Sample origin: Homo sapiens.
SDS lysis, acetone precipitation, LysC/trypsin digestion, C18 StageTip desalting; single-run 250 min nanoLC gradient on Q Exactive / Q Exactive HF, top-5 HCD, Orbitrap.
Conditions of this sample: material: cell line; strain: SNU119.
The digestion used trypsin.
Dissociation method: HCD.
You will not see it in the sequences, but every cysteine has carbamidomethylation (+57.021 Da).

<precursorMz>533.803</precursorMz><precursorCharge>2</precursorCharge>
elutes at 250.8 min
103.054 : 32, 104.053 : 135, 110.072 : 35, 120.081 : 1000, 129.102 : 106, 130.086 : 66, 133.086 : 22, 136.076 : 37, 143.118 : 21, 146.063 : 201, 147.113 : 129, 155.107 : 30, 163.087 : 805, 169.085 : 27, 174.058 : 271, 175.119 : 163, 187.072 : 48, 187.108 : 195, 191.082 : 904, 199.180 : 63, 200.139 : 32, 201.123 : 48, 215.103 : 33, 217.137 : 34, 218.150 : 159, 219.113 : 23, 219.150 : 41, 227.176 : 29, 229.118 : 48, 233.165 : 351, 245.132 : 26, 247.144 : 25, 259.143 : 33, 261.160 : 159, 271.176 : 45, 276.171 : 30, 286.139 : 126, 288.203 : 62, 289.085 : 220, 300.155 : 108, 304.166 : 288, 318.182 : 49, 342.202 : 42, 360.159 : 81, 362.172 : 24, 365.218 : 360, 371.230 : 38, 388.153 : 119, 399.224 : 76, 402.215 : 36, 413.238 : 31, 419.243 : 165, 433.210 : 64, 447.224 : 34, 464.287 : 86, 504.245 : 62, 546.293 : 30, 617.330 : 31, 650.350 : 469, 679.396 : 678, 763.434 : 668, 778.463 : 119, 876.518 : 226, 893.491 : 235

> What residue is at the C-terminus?
K (lysine).

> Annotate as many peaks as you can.
147.113: y1 +K, 218.150: y2 +A, 365.218: y3 +F, 464.287: y4 +V, 650.350: y6 +DA, 763.434: y7 +L, 876.518: y8 +L, 191.082: b1 +(+43.01)-F, 304.166: b2 +L, 129.102: y1-H2O, 130.086: y1-NH3, 200.139: y2-H2O, 201.123: y2-NH3, 163.087: a1, 276.171: a2, 187.072: int(DA), 199.180: int(LL-CO), 219.113: int(FA), 219.150: int(VF-CO), 227.176: int(LL), 229.118: int(LD), 247.144: int(VF), 286.139: int(DAV), 300.155: int(LDA), 318.182: int(AVF), 342.202: int(LLD), 399.224: int(LDAV), 413.238: int(LLDA), 433.210: int(DAVF), 120.081: imm. F

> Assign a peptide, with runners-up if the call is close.
(+43.01)-FLLDAVFAK
Match confidence: very strong
Other candidates: nothing close

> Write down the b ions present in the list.
b1 and b2.

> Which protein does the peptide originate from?
Ubiquitin carboxyl-terminal hydrolase 47 (USP47, Q96K76), residues 1140 to 1148.

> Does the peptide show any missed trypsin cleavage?
Missed sites: 0.